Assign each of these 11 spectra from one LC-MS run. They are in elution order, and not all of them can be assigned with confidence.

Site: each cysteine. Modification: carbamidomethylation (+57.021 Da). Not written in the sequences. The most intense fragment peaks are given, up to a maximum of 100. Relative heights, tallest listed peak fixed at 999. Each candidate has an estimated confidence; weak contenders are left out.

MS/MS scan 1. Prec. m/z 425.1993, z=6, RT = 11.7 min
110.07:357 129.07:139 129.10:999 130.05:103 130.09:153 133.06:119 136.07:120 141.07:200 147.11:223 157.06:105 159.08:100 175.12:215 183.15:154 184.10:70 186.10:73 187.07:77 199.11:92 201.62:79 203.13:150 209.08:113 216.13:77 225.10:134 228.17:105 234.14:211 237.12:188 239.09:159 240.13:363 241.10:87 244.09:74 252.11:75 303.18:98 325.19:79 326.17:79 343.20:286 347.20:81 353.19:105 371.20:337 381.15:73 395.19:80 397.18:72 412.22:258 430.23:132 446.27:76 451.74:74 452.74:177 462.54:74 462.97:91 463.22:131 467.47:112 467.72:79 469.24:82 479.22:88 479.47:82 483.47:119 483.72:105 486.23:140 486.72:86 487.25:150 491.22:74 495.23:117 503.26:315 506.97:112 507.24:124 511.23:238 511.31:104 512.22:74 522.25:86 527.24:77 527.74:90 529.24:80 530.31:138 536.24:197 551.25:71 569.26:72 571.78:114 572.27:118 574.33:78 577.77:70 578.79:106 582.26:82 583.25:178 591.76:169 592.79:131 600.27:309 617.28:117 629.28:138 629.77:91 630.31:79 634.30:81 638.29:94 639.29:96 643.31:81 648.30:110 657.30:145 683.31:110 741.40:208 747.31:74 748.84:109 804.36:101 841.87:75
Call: KVDSGEERNEQEREIM[+15.9949]NDHSK - near certain, 99%
Modified residues: oxidation on M16
Monoisotopic mass: 2545.1463 Da
Precursor error: +2.3 ppm
Share of listed intensity explained: 36%
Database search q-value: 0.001
Source protein: SWI/SNF complex subunit SWI3 (SWI3, P32591)
Organism: Saccharomyces cerevisiae
Ion assignments:
ion	m/z
y1	147.11
y2	234.14
y3	371.20
y3(2+)	186.10
y4	486.23
y5	600.27
y12(3+)	511.23
b2	228.17
b3	343.20
b4	430.23
b5	487.25
y1-18	129.10
y1-17	130.09
y2-18	216.13
y3-18	353.19
y5-18	582.26
y5-17	583.25
y6-64	683.31
y10-17(2+)	629.28
b3-18	325.19
b3-17	326.17
b4-18	412.22
b5-18	469.24
imm. H	110.07

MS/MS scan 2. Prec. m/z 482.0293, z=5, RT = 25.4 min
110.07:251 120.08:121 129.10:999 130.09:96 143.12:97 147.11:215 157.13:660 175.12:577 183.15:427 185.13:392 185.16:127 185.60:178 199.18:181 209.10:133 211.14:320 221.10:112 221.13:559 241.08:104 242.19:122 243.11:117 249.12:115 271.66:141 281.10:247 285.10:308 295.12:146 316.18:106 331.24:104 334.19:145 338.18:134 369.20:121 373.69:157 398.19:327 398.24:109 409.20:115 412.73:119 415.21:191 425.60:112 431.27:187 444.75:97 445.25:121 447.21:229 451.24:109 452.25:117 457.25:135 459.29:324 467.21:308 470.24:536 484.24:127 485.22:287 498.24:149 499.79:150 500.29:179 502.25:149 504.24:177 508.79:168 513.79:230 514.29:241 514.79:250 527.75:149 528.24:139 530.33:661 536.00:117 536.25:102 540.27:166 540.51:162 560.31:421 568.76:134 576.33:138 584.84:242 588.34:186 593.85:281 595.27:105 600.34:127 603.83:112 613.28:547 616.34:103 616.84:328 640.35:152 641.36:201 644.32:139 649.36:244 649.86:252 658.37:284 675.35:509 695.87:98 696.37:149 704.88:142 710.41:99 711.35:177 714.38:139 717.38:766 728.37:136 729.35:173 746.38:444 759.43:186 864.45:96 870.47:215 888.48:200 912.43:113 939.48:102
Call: LAPLIKEENDM[+15.9949]ENM[+15.9949]ADEQKR - very likely, 90%
Modified residues: oxidation on M11 and oxidation on M14
Monoisotopic mass: 2405.1203 Da
Precursor error: -4.2 ppm
Share of listed intensity explained: 22%
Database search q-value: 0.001
Source protein: Actin-related protein 7 (ARP7, Q12406)
Organism: Saccharomyces cerevisiae
Ion assignments:
ion	m/z
y1	175.12
y3	431.27
y4	560.31
y5	675.35
y5(2+)	338.18
y6	746.38
y6(2+)	373.69
y7(2+)	447.21
y8(2+)	504.24
y9(2+)	568.76
b2	185.13
y4-18(2+)	271.66
y6-18	728.37
y6-17	729.35
y7-64(2+)	415.21
a2	157.13
internal PLIKEE	710.41

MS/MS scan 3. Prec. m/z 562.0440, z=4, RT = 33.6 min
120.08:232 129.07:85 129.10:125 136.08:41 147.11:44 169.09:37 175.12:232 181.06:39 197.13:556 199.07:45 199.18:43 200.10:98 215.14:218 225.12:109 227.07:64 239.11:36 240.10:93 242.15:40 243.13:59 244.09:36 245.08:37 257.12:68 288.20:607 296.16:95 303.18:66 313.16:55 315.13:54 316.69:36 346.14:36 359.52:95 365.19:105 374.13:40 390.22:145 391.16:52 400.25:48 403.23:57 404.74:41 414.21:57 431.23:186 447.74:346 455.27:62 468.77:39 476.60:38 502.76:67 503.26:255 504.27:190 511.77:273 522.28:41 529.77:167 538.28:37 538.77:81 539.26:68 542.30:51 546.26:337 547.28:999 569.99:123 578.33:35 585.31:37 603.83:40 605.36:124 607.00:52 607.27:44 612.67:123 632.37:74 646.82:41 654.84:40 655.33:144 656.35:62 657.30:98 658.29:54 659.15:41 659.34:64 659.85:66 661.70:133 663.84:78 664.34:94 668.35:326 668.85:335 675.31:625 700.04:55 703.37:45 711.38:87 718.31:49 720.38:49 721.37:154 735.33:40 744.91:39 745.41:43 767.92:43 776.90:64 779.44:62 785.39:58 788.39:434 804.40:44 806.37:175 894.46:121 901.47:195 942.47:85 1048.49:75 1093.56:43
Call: no peptide assigned

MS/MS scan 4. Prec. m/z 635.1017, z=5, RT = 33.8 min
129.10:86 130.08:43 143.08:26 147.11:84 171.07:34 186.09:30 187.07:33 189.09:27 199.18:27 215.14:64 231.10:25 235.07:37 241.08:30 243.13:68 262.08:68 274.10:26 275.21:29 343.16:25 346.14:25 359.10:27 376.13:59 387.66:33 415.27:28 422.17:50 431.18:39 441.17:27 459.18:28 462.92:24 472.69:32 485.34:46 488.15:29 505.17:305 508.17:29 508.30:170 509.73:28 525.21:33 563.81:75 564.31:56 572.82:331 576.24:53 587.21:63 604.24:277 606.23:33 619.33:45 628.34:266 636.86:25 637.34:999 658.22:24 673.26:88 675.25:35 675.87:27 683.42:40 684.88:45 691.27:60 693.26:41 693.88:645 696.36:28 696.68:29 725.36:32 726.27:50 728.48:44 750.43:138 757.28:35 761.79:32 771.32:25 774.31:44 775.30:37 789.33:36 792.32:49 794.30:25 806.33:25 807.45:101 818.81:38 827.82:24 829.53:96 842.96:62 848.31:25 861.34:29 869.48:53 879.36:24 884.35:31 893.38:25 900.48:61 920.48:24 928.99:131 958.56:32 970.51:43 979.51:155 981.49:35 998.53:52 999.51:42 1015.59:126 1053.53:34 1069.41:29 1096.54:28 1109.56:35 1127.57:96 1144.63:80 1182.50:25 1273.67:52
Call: M[+15.9949]NNEVSTSTSM[+15.9949]TGDANLLEEGETSRPLKK - near certain, 99%
Modified residues: oxidation on M1 and oxidation on M11
Monoisotopic mass: 3170.4707 Da
Precursor error: +0.4 ppm
Share of listed intensity explained: 79%
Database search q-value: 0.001
Source protein: SWI/SNF complex subunit SWI3 (SWI3, P32591)
Organism: Saccharomyces cerevisiae
Ion assignments:
ion	m/z
y1	147.11
y2	275.21
y4	485.34
y6	728.48
y7	829.53
y7(2+)	415.27
y8	958.56
y9	1015.59
y9(2+)	508.30
y10	1144.63
y10(2+)	572.82
y11	1273.67
y11(2+)	637.34
y12(2+)	693.88
y12(3+)	462.92
y13(2+)	750.43
y14(2+)	807.45
y15(2+)	842.96
y16(2+)	900.48
y17(2+)	928.99
y18(2+)	979.51
y20(2+)	1096.54
b2	262.08
b3	376.13
b4	505.17
b5	604.24
b6	691.27
b7	792.32
b8	879.36
y1-18	129.10
y1-17	130.08
y10-18(2+)	563.81
y10-17(2+)	564.31
y11-18(2+)	628.34
y12-18(2+)	684.88
y17-17(2+)	920.48
y18-18(2+)	970.51
b3-17	359.10
b4-64	441.17
b4-17	488.15
b5-17	587.21
b6-18	673.26
b7-18	774.31
b7-17	775.30
b8-18	861.34
a5	576.24
internal ST-18	171.07
internal AN	186.09
internal DA	187.07
internal ST	189.09
internal LE-28	215.14
internal ET	231.10
internal SM[+15.9949]	235.07
internal LE	243.13
internal TGD	274.10
internal NEV	343.16

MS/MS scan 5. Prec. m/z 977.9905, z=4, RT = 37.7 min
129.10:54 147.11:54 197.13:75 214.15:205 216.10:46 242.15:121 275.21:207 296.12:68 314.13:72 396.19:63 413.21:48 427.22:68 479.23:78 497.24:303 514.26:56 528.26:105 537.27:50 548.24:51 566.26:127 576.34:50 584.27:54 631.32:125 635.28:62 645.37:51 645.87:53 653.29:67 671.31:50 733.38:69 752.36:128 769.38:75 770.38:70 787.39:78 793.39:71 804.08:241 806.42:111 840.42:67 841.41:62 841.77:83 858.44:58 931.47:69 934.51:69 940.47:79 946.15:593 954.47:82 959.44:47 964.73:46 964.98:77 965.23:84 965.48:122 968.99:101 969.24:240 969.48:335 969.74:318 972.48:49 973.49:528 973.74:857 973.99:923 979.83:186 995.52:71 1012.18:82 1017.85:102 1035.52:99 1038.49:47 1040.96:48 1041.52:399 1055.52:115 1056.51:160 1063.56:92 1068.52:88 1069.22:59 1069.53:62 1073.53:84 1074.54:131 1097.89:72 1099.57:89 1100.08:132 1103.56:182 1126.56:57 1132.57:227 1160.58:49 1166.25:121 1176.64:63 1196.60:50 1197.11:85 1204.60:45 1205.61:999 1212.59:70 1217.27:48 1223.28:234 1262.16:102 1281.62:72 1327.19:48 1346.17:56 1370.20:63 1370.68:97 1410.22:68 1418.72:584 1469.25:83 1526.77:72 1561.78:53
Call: QLGNTSSVANTPSEIPDAHKAEQEDIIEKTESVDKK - near certain, 99%
Modified residues: none
Monoisotopic mass: 3907.9287 Da
Precursor error: +1.1 ppm
Share of listed intensity explained: 74%
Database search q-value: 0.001
Source protein: SWI/SNF complex subunit SWI3 (SWI3, P32591)
Organism: Saccharomyces cerevisiae
Ion assignments:
ion	m/z
y1	147.11
y2	275.21
y5	576.34
y7	806.42
y8	934.51
y9	1063.56
y10	1176.64
y11(2+)	645.37
y16(2+)	931.47
y17(2+)	995.52
y19(2+)	1099.57
y19(3+)	733.38
y21(2+)	1205.61
y21(3+)	804.08
y22(2+)	1262.16
y22(3+)	841.77
y24(2+)	1370.20
y25(2+)	1418.72
y25(3+)	946.15
y26(2+)	1469.25
y26(3+)	979.83
y27(3+)	1017.85
y28(2+)	1561.78
y28(3+)	1041.52
y29(3+)	1074.54
y30(3+)	1103.56
y31(3+)	1132.57
y32(3+)	1166.25
y34(3+)	1223.28
b2	242.15
b4	413.21
b5	514.26
b8	787.39
b9	858.44
b10	972.48
b11	1073.53
y1-18	129.10
y21-18(2+)	1196.60
y21-17(2+)	1197.11
y25-17(2+)	1410.22
b4-17	396.19
b5-17	497.24
b6-17	584.27
b7-17	671.31
b8-18	769.38
b8-17	770.38
b9-18	840.42
b9-17	841.41
b10-18	954.47
b11-18	1055.52
b11-17	1056.51
a2	214.15
p-18(4+)	973.49
p-17(4+)	973.74
internal NT	216.10
internal PSE-18	296.12
internal PSE	314.13
internal PSEI	427.22
y11(2+) iso1	645.87
p-17(4+) iso1	973.99
y19(2+) iso1	1100.08

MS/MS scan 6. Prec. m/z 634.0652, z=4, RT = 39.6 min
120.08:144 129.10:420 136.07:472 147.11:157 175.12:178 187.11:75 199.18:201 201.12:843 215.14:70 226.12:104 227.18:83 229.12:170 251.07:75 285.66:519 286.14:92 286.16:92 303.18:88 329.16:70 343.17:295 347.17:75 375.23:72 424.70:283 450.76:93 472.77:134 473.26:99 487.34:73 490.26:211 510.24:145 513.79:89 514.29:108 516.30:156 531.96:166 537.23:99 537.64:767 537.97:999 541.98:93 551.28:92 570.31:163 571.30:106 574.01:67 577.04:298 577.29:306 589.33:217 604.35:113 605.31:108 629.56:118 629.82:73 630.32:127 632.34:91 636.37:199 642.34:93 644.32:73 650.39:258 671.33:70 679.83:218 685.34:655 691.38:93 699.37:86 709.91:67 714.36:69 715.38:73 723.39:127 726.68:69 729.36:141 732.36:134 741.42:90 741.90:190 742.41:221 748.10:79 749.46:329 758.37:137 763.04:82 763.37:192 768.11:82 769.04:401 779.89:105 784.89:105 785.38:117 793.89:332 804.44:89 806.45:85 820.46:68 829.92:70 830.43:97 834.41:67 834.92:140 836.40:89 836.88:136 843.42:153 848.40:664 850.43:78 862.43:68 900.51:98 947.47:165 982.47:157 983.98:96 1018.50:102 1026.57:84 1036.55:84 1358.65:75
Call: no reliable match

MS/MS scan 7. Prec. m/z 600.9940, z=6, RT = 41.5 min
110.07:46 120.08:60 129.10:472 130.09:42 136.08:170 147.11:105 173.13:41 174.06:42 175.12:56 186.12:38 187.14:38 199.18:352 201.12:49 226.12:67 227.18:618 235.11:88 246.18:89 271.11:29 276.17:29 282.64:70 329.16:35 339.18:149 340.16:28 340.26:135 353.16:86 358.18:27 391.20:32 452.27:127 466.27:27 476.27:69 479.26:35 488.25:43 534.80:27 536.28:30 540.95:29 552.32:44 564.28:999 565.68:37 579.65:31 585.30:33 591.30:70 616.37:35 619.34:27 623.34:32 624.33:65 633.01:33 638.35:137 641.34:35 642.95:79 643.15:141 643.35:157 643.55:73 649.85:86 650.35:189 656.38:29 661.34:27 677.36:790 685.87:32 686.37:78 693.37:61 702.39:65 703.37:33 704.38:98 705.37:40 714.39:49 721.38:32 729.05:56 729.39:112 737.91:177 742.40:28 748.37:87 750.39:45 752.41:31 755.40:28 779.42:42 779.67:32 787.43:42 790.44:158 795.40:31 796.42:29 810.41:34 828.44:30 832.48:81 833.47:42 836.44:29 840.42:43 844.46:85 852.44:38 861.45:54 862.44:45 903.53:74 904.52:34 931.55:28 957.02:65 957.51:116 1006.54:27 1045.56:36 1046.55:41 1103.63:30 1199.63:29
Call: DFKPPYIYSHVNKVPQNVAGDKTAVKLDTEVK - near certain, 99%
Modified residues: none
Monoisotopic mass: 3599.8988 Da
Precursor error: +6.0 ppm
Share of listed intensity explained: 32%
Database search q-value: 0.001
Source protein: SWI/SNF global transcription activator complex subunit SWP82 (SWP82, P43554)
Organism: Saccharomyces cerevisiae
Ion assignments:
ion	m/z
y1	147.11
y2	246.18
y4	476.27
y5	591.30
y6	704.38
y7	832.48
y8	931.55
y8(2+)	466.27
y10	1103.63
y10(2+)	552.32
y11(2+)	616.37
y13(2+)	702.39
y14(2+)	737.91
y15(2+)	787.43
y16(2+)	844.46
y18(2+)	957.02
y18(3+)	638.35
y19(2+)	1006.54
b3	391.20
b4	488.25
b5	585.30
b6	748.37
b7	861.45
b13(2+)	795.40
b16(2+)	957.51
y1-18	129.10
y1-17	130.09
y6-18	686.37
y14-17(2+)	729.39
b14-17(2+)	836.44
a2	235.11
internal PQN	340.16
internal PPY	358.18
imm. H	110.07
imm. F	120.08
imm. Y	136.08

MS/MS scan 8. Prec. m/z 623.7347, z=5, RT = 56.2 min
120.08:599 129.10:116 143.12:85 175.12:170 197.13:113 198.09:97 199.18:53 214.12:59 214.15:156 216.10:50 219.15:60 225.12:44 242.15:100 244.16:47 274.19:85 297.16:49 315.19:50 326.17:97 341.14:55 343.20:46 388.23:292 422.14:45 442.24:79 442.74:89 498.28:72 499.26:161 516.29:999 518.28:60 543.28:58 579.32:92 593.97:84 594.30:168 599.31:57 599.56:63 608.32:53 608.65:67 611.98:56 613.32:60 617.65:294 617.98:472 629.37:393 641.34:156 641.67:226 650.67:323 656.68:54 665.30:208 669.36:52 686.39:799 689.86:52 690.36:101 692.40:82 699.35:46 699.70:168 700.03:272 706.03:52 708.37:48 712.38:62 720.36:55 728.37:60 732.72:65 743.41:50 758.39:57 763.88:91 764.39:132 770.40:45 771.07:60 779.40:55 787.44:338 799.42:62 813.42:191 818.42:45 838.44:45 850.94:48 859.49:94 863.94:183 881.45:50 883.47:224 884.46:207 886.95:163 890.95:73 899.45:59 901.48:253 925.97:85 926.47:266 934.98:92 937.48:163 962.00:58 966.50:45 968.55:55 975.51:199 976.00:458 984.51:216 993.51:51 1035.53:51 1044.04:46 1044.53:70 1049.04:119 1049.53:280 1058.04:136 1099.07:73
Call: QLTPNEIKELEHLHDAVFVNTGLQNVR - near certain, 99%
Modified residues: none
Monoisotopic mass: 3113.6258 Da
Precursor error: +3.6 ppm
Share of listed intensity explained: 57%
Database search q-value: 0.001
Source protein: SWI/SNF global transcription activator complex subunit SWP82 (SWP82, P43554)
Organism: Saccharomyces cerevisiae
Ion assignments:
ion	m/z
y1	175.12
y2	274.19
y3	388.23
y4	516.29
y5	629.37
y5(2+)	315.19
y6	686.39
y7	787.44
y8	901.48
b2	242.15
b3	343.20
b15(2+)	899.45
b16(2+)	934.98
b17(2+)	984.51
b17(3+)	656.68
b18(2+)	1058.04
y4-18	498.28
y4-17	499.26
y6-17	669.36
y8-18	883.47
y8-17	884.46
y8-18(2+)	442.24
y8-17(2+)	442.74
b2-17	225.12
b3-17	326.17
b7-17	779.40
b9-18(2+)	518.28
b15-17(2+)	890.95
b16-18(2+)	925.97
b16-17(2+)	926.47
b17-18(2+)	975.51
b17-17(2+)	976.00
b18-18(2+)	1049.04
b18-17(2+)	1049.53
b19-17(2+)	1099.07
a2	214.15
internal NT-18	198.09
internal VN	214.12
internal NT	216.10
internal PNE	341.14
imm. F	120.08

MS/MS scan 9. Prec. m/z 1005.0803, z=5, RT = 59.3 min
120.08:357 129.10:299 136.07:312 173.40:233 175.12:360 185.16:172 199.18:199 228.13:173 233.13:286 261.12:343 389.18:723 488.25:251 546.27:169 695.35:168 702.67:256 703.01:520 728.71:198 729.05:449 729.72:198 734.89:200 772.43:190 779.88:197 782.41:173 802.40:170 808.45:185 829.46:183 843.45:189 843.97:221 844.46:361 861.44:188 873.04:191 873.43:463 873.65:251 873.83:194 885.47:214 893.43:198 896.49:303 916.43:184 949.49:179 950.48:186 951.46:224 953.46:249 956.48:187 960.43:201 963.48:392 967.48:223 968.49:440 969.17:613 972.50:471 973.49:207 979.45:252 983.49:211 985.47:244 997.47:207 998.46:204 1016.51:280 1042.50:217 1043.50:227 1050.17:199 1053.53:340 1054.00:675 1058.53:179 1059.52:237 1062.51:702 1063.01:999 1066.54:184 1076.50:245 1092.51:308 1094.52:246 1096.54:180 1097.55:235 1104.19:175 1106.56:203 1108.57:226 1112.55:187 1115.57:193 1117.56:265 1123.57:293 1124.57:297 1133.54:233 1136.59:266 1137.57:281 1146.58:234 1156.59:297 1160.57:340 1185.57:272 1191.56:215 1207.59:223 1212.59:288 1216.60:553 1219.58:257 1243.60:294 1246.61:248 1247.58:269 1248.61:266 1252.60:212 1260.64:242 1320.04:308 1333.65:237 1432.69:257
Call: none found

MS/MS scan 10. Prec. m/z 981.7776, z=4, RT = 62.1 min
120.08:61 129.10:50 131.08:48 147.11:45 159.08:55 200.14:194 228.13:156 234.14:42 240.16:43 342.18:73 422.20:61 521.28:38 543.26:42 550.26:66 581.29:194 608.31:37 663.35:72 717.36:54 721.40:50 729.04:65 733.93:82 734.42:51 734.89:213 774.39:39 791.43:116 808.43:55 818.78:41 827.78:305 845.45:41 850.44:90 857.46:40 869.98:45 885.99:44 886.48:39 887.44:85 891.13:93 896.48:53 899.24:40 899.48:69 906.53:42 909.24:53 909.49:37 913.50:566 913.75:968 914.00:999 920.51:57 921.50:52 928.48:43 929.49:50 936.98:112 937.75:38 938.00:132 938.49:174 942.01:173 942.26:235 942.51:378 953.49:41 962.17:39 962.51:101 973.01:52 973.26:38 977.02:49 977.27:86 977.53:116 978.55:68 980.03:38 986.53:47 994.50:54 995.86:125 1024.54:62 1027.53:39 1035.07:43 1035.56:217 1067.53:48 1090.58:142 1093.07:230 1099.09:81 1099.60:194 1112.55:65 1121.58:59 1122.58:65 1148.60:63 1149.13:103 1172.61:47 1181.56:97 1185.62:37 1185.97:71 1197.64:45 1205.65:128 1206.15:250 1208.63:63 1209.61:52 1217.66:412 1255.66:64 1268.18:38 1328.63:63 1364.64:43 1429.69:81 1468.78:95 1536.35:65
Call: unassigned

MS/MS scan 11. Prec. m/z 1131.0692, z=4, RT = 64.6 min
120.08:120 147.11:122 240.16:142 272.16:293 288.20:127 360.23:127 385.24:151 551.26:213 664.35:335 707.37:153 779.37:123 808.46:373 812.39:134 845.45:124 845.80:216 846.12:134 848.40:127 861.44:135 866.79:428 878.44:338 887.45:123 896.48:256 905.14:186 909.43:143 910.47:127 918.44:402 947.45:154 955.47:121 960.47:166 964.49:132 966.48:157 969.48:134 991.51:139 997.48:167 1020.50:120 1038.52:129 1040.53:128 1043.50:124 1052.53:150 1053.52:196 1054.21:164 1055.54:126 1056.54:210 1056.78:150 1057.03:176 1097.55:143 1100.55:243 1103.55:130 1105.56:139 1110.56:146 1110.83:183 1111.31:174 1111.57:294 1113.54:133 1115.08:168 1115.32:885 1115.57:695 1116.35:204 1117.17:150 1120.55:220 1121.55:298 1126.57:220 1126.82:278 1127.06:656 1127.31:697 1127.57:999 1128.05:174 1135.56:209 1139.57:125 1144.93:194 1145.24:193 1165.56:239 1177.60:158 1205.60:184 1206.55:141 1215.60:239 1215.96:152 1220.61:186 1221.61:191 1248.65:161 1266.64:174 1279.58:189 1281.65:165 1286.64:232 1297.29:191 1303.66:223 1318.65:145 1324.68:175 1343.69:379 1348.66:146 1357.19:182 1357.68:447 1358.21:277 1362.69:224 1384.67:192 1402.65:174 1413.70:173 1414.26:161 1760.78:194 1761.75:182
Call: unknown

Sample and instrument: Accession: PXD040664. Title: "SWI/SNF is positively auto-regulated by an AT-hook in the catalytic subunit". The sample analysed here came from Saccharomyces cerevisiae. Sample details: material: purified SWI/SNF complex bound to nucleosomes; treatment: BS3 crosslinking; dose: 115 uM BS3; time: 2 h crosslinking. Peptides were generated by digestion with trypsin. Setup: LTQ Orbitrap Elite, HCD.